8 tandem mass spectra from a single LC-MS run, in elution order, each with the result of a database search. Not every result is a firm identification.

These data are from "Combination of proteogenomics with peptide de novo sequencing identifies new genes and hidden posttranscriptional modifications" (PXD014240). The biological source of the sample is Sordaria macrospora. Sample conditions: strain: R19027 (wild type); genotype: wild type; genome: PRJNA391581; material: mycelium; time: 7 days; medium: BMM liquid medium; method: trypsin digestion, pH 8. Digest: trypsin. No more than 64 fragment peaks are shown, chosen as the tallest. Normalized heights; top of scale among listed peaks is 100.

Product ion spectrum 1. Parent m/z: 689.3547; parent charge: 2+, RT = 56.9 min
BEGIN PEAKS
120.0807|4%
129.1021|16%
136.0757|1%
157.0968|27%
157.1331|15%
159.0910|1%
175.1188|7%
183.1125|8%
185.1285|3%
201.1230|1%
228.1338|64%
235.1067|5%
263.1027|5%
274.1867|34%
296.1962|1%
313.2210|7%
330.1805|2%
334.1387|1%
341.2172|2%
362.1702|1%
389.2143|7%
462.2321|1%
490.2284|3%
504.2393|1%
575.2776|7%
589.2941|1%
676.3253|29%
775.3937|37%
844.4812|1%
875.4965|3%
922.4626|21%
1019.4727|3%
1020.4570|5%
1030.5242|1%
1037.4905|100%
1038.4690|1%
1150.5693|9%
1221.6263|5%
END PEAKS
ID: GVAIN(deam)FVTADDVR [99%]
Protein's organism: Sordaria macrospora
Observed mass: 1376.695 Da
Stretches of unproven order: G1-V2
Peaks accounted for: 175.1188 [y1]; 274.1867 [y2]; 389.2143 [y3]; 504.2393 [y4]; 575.2776 [y5]; 676.3253 [y6]; 775.3937 [y7]; 922.4626 [y8]; 1037.4905 [y9]; 1150.5693 [y10]; 157.0968 [b2]; 228.1338 [b3]; 341.2172 [b4]; 1019.4727 [y9-H2O]; 1020.4570 [y9-NH3]; 129.1021 [a2]; 313.2210 [a4]; 157.1331 [AI-CO internal]; 183.1125 [VT-H2O internal]; 185.1285 [AI internal]; 201.1230 [VT internal]; 235.1067 [N(deam)F-CO internal]; 263.1027 [N(deam)F internal]; 362.1702 [N(deam)FV internal]; 120.0807 [imm(F)]

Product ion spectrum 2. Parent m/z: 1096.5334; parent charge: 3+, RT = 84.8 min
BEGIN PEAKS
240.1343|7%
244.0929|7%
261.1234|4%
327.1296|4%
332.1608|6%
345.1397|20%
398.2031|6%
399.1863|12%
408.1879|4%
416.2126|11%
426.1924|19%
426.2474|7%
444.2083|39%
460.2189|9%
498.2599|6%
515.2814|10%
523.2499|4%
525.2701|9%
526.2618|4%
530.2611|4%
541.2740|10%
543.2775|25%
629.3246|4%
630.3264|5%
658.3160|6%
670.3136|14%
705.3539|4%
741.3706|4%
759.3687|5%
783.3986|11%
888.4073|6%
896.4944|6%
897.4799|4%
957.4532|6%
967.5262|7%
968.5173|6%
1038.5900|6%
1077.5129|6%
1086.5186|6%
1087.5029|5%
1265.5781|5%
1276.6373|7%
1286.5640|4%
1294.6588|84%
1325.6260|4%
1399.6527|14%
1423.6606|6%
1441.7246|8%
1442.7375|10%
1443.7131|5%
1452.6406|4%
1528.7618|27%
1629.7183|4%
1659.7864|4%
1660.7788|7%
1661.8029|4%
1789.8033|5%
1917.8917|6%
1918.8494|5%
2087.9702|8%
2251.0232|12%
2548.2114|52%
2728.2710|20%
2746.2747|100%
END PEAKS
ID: VTGADVPTPYAQGLEEMSFPTEALIEN(deam)HAAK [98%]
Protein's organism: Sordaria macrospora
Observed mass: 3286.578 Da
Stretches of unproven order: V1-D5, P7-T8, P9-Q12, G13-L14, P20-E22, H28-K31
Peaks accounted for: 426.2474 [y4]; 541.2740 [y5]; 670.3136 [y6]; 783.3986 [y7]; 896.4944 [y8]; 967.5262 [y9]; 1294.6588 [y12]; 1441.7246 [y13]; 1528.7618 [y14]; 1659.7864 [y15]; 1917.8917 [y17]; 2087.9702 [y19]; 444.2083 [b5]; 543.2775 [b6]; 741.3706 [b8]; 1276.6373 [y12-H2O]; 1265.5781 [y23-NH3²⁺]; 2728.2710 [y25-NH3]; 240.1343 [b3-H2O]; 426.1924 [b5-H2O]; 525.2701 [b6-H2O]; 416.2126 [a5]; 515.2814 [a6]; 244.0929 [GAD internal]; 261.1234 [PY internal]; 332.1608 [PYA internal]; 345.1397 [TGAD internal]; 399.1863 [PTEA internal]; 460.2189 [PYAQ internal]; 530.2611 [PTPYA internal]; 630.3264 [PYAQGL internal]; 658.3160 [PTPYAQ internal]; 1442.7375 [y13 M+1]; 1660.7788 [y15 M+1]

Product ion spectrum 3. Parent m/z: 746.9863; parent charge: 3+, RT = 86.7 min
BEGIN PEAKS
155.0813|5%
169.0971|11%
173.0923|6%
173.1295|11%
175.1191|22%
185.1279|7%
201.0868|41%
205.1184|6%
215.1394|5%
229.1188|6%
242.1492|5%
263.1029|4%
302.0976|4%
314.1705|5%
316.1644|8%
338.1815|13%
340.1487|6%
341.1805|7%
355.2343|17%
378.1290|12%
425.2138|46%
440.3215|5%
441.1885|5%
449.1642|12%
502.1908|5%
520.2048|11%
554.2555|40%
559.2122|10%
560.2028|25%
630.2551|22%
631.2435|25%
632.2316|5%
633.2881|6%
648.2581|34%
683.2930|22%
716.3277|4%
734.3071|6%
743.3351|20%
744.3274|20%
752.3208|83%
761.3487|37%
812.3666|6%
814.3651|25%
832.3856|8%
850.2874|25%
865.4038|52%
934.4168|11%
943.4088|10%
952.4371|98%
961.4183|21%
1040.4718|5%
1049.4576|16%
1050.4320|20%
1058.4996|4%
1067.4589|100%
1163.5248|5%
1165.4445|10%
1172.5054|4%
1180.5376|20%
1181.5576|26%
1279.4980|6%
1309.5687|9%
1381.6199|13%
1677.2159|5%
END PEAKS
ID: QAFDDAIAELDSLS(ph)EESYR [99%]
Protein's organism: Sordaria macrospora
Observed mass: 2237.937 Da
Stretches of unproven order: Q1-A6, S12-L13
Peaks accounted for: 175.1191 [y1]; 338.1815 [y2]; 425.2138 [y3]; 554.2555 [y4]; 683.2930 [y5]; 850.2874 [y6]; 1050.4320 [y8]; 1165.4445 [y9]; 648.2581 [b6]; 761.3487 [b7]; 832.3856 [b8]; 961.4183 [b9]; 752.3208 [y6-H3PO4]; 865.4038 [y7-H3PO4]; 952.4371 [y8-H3PO4]; 1067.4589 [y9-H3PO4]; 1180.5376 [y10-H3PO4]; 1309.5687 [y11-H3PO4]; 559.2122 [b5-H2O]; 560.2028 [b5-NH3]; 630.2551 [b6-H2O]; 631.2435 [b6-NH3]; 743.3351 [b7-H2O]; 744.3274 [b7-NH3]; 814.3651 [b8-H2O]; 943.4088 [b9-H2O]; 1172.5054 [b11-NH3]; 173.0923 [AE-CO internal]; 185.1279 [AI internal]; 201.0868 [AE internal]; 229.1188 [LD internal]; 263.1029 [FD internal]; 302.0976 [DDA internal]; 314.1705 [IAE internal]; 378.1290 [FDD internal]; 449.1642 [AFDD internal]

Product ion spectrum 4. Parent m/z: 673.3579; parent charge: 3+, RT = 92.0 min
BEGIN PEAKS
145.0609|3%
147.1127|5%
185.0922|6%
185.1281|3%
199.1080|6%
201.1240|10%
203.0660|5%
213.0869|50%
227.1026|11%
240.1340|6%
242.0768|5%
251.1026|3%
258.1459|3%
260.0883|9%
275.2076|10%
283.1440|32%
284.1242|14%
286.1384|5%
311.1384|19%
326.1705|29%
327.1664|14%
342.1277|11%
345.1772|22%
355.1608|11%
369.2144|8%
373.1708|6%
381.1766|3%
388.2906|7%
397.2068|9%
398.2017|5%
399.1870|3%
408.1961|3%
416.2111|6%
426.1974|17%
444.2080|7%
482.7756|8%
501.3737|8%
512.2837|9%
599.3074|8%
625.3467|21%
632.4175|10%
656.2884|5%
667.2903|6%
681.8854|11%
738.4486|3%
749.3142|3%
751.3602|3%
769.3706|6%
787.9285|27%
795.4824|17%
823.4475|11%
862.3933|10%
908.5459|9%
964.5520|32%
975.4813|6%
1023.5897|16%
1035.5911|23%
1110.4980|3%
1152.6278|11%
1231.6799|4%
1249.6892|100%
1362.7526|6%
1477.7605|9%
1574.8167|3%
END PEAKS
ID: SN(deam)GLAPDLPEDLYMLIKK [98%]
Protein's organism: Sordaria macrospora
Observed mass: 2017.052 Da
Stretches of unproven order: S1-N2, P6-D7
Peaks accounted for: 147.1127 [y1]; 275.2076 [y2]; 388.2906 [y3]; 501.3737 [y4]; 632.4175 [y5]; 795.4824 [y6]; 1023.5897 [y8]; 1152.6278 [y9]; 1249.6892 [y10]; 625.3467 [y10²⁺]; 1362.7526 [y11]; 681.8854 [y11²⁺]; 787.9285 [y13²⁺]; 823.4475 [y14²⁺]; 203.0660 [b2]; 260.0883 [b3]; 373.1708 [b4]; 444.2080 [b5]; 656.2884 [b7]; 769.3706 [b8]; 1110.4980 [b11]; 1231.6799 [y10-H2O]; 242.0768 [b3-H2O]; 355.1608 [b4-H2O]; 426.1974 [b5-H2O]; 751.3602 [b8-H2O]; 345.1772 [a4]; 416.2111 [a5]; 185.0922 [PD-CO internal]; 185.1281 [LA internal]; 199.1080 [PE-CO internal]; 213.0869 [PD internal]; 227.1026 [PE internal]; 284.1242 [APD internal]; 286.1384 [N(deam)GL internal]; 326.1705 [PDL internal]; 342.1277 [PED internal]; 397.2068 [LAPD internal]; 408.1961 [LYM internal]; 667.2903 [PDLPED internal]; 749.3142 [PEDLYM internal]

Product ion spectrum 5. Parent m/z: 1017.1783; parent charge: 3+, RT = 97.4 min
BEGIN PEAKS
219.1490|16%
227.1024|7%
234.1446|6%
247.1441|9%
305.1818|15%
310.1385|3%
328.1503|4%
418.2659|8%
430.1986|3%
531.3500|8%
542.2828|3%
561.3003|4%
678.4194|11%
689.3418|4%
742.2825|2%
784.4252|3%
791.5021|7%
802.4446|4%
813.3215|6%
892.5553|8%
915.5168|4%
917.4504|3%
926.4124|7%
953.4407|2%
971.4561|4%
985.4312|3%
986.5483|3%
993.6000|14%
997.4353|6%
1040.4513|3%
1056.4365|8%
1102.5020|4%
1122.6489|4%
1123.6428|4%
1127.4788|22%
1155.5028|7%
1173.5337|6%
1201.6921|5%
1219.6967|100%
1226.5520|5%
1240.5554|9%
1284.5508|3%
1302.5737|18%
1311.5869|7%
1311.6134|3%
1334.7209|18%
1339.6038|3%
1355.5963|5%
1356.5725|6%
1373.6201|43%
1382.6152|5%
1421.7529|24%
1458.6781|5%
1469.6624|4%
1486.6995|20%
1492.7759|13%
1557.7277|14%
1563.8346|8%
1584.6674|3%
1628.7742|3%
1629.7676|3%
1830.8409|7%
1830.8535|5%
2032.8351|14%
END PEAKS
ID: FVSNIDGTHMAEALAASDPETTLFLIASK [99%]
Protein's organism: Sordaria macrospora
Observed mass: 3048.513 Da
Stretches of unproven order: F1-V2, S3-I5, D6-H9, S28-K29
Peaks accounted for: 234.1446 [y2]; 305.1818 [y3]; 418.2659 [y4]; 531.3500 [y5]; 678.4194 [y6]; 791.5021 [y7]; 892.5553 [y8]; 993.6000 [y9]; 1122.6489 [y10]; 1219.6967 [y11]; 1334.7209 [y12]; 1421.7529 [y13]; 1492.7759 [y14]; 1563.8346 [y15]; 247.1441 [b2]; 561.3003 [b5]; 971.4561 [b9]; 1102.5020 [b10]; 1173.5337 [b11]; 1302.5737 [b12]; 1373.6201 [b13]; 1486.6995 [b14]; 1557.7277 [b15]; 1628.7742 [b16]; 1830.8409 [b18]; 1201.6921 [y11-H2O]; 953.4407 [b9-H2O]; 1284.5508 [b12-H2O]; 1355.5963 [b13-H2O]; 1356.5725 [b13-NH3]; 1469.6624 [b14-NH3]; 219.1490 [a2]; 227.1024 [PE internal]; 310.1385 [PET-H2O internal]; 328.1503 [PET internal]; 542.2828 [PETTL internal]; 1123.6428 [y10 M+1]; 1629.7676 [b16 M+1]

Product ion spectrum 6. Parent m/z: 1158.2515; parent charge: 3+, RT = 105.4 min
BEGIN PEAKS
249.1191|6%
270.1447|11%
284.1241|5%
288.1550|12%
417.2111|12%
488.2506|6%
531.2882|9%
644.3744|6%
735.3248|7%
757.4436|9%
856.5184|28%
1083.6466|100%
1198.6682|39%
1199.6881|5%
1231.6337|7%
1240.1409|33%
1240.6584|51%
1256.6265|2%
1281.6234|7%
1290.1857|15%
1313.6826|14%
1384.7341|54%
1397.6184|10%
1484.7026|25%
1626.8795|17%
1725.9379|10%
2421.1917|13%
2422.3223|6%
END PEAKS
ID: SVTFANDC(cam)VGPEVEEIVNKADN(deam)GAVVLLENLR [90%]
Protein's organism: Sordaria macrospora
Observed mass: 3471.733 Da
Stretches of unproven order: S1-T3, F4-D7, C8-V9, P11-I16, N18-K19, G23-V25, E29-R32
Peaks accounted for: 531.2882 [y4]; 644.3744 [y5]; 757.4436 [y6]; 856.5184 [y7]; 1083.6466 [y10]; 1198.6682 [y11]; 1313.6826 [y12]; 1384.7341 [y13]; 1626.8795 [y15]; 1725.9379 [y16]; 2422.3223 [y22]; 1240.1409 [y23²⁺]; 288.1550 [b3]; 735.3248 [b7]; 1231.6337 [y23-NH3²⁺]; 270.1447 [b3-H2O]; 417.2111 [b4-H2O]; 488.2506 [b5-H2O]; 284.1241 [GPE internal]

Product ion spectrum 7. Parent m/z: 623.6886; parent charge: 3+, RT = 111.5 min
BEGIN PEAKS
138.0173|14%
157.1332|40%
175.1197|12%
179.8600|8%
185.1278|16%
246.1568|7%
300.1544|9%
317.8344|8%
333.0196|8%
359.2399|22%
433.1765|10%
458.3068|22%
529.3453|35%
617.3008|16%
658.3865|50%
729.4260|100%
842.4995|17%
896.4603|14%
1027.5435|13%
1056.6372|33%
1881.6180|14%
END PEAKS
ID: ALDLGM(ox)PVTLIAEAVLAR [99%]
Protein's organism: Sordaria macrospora
Observed mass: 1868.044 Da
Stretches of unproven order: A1-L2, L4-M6, P7-V8, T9-L10
Peaks accounted for: 175.1197 [y1]; 246.1568 [y2]; 359.2399 [y3]; 458.3068 [y4]; 529.3453 [y5]; 658.3865 [y6]; 729.4260 [y7]; 842.4995 [y8]; 1056.6372 [y10]; 185.1278 [b2]; 300.1544 [b3]; 617.3008 [b6]; 1027.5435 [b10]; 896.4603 [b9-H2O]; 157.1332 [a2]; 433.1765 [DLGM(ox) internal]

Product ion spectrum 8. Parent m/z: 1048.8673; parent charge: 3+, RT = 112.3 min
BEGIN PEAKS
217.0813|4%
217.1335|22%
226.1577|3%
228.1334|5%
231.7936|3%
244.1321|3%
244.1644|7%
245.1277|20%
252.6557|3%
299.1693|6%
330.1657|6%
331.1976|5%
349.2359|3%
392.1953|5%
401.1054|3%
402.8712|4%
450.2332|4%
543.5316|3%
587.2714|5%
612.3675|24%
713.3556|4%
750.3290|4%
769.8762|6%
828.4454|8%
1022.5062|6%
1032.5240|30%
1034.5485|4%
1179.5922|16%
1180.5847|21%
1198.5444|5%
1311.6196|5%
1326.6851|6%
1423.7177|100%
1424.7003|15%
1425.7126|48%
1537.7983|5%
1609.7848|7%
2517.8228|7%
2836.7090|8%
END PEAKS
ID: TDIEQYKN(deam)GFINLALPFFGFSEPIASPK [75%] / TDIEQYKNGFIN(deam)LALPFFGFSEPIASPK [15%]
Protein's organism: Sordaria macrospora
Observed mass: 3143.580 Da
Peaks accounted for for the first candidate: 244.1644 [y2]; 331.1976 [y3]; 612.3675 [y6]; 828.4454 [y8]; 1032.5240 [y10]; 1179.5922 [y11]; 1326.6851 [y12]; 1423.7177 [y13]; 217.0813 [b2]; 330.1657 [b3]; 587.2714 [b5]; 750.3290 [b6]; 217.1335 [PF-CO internal]; 228.1334 [IN internal]; 245.1277 [PF internal]; 299.1693 [NLA internal]; 392.1953 [PFF internal]